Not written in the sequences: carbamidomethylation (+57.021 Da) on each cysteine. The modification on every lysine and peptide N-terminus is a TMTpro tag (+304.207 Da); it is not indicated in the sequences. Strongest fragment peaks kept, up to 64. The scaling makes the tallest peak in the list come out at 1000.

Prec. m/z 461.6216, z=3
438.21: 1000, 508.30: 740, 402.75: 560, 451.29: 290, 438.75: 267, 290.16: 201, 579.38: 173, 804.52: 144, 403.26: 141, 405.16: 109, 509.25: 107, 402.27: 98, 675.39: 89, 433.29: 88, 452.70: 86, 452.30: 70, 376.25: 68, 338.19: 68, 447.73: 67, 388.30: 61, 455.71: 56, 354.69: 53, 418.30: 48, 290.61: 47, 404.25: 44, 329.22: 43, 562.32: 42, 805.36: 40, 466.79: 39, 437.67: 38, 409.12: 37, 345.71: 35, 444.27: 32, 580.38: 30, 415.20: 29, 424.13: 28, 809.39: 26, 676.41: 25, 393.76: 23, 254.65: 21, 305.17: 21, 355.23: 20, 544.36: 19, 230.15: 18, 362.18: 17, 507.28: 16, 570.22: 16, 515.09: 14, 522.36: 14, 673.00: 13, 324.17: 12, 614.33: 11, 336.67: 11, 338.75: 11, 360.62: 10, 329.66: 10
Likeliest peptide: LGSLEAGK
Confidence: 50%
Alternatives: IGSLEAGK (confidence 50%)
The I/L forms fit the peaks equally well.
Peak assignments (best match): 451.29 (y1 +K); 508.30 (y2 +G); 254.65 (y2 2+); 579.38 (y3 +A); 290.16 (y3 2+); 354.69 (y4 2+ +E); 418.30 (b1 +L); 675.39 (b4 +GSL); 338.19 (b4 2+); 804.52 (b5 +E); 402.75 (b5 2+); 438.21 (b6 2+ +A); 466.79 (b7 2+ +G); 433.29 (y1-H2O); 402.27 (y5-H2O 2+); 329.22 (b4-H2O 2+); 393.76 (b5-H2O 2+); 452.30 (y1 13C); 509.25 (y2 13C); 580.38 (y3 13C); 676.41 (b4 13C); 805.36 (b5 13C)

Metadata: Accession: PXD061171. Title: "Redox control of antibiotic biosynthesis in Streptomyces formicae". Source species: Streptomyces formicae. Conditions of this sample: material: whole-cell biomass; medium: SFM agar; time: 5 days growth. Peptides were generated by digestion with trypsin. Which instrument and fragmentation? Orbitrap Eclipse and CID. Expect fragment mass errors of up to 0.5 m/z.